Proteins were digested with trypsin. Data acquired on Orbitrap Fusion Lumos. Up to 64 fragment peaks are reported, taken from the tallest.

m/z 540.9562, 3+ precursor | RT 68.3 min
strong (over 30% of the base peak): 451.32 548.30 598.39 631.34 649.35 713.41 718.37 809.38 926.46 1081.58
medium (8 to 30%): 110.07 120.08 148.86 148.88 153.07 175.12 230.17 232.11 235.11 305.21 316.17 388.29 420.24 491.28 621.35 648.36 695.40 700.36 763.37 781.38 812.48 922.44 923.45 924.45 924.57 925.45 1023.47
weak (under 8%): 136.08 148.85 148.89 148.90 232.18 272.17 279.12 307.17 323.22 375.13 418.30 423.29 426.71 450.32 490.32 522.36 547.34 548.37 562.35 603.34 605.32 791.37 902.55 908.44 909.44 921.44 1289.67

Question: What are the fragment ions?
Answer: y1 +K(+304.21) = 451.32; y2 +F = 598.39; y3 +D = 713.41; y4 +V = 812.48; b1 +(+304.21)-D = 420.24; b2 +A = 491.28; b3 +G = 548.30; b4 +T = 649.35; b5 +C(+57.02) = 809.38; b6 +V = 908.44; b7 +D = 1023.47; y3-H2O = 695.40; b4-H2O = 631.34; b5-H2O = 791.37; a4 = 621.35; a5 = 781.38; internal C(+57.02)VD = 375.13; imm(F) = 120.08; intact tag = 305.21; b6 isotope = 909.44

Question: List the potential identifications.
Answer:
1. (+304.21)-DAGTC(+57.02)VDFK(+304.21) | 0.99

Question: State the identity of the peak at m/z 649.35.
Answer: The signal at m/z 649.35 corresponds to b4, namely the first 4 residues (DAGT), charge 1+.